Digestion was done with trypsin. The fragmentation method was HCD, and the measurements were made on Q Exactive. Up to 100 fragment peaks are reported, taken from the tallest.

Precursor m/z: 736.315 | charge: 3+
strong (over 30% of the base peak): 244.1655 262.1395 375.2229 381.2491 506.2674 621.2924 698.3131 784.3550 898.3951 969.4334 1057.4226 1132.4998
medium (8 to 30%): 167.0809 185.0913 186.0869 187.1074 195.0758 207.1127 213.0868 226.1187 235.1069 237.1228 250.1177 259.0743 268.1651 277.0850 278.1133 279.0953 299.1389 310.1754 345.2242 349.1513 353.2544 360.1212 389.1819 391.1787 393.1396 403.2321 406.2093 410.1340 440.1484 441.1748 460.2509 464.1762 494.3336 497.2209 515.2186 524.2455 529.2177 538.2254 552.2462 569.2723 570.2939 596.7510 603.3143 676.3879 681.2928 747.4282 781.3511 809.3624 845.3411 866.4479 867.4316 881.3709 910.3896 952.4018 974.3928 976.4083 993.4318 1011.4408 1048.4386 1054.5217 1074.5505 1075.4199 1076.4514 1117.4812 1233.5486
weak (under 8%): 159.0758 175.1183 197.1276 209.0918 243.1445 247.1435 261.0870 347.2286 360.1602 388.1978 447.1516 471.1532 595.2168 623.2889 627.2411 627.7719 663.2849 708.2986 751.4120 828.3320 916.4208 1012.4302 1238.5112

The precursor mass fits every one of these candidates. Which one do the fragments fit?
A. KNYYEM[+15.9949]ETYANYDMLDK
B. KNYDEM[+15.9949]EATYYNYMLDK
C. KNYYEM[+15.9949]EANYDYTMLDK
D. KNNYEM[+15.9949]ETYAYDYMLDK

The answer is A, KNYYEM[+15.9949]ETYANYDMLDK. Matched ions (b and y): 17 for A, 5 for B, 10 for C and 5 for D.

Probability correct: 99%
Peak assignments: y8 (969.4334), y7 (898.3951), y9 (1132.4998), y6 (784.3550), y4 (506.2674), b5 (698.3131), y2 (262.1395), y5 (621.2924), b8-H2O (1057.4226), y3 (375.2229), int. EM[+15.9949] (277.0850), int. NY (278.1133), b7 (974.3928), int. NYD (393.1396), b4 (569.2723), b6-CH4SO (781.3511), b3 (406.2093), int. NY-CO (250.1177), int. EM[+15.9949]-H2O (259.0743), b6 (845.3411), y10 (1233.5486), y7-NH3 (881.3709), b2-NH3 (226.1187), b7-CH4SO (910.3896), b8-CH4SO (1011.4408), int. ANYD (464.1762), b5-NH3 (681.2928), b4-NH3 (552.2462), b3-NH3 (389.1819), int. YA (235.1069), int. YA-CO (207.1127), int. YD (279.0953), y8-NH3 (952.4018), b8-H2O^2 (529.2177), int. AN (186.0869), b8^2 (538.2254), int. YEM[+15.9949] (440.1484), int. NYY (441.1748), int. YAN (349.1513), b9 (1238.5112), b6-NH3 (828.3320), int. DML (360.1602), b2 (243.1445), b3-H2O (388.1978)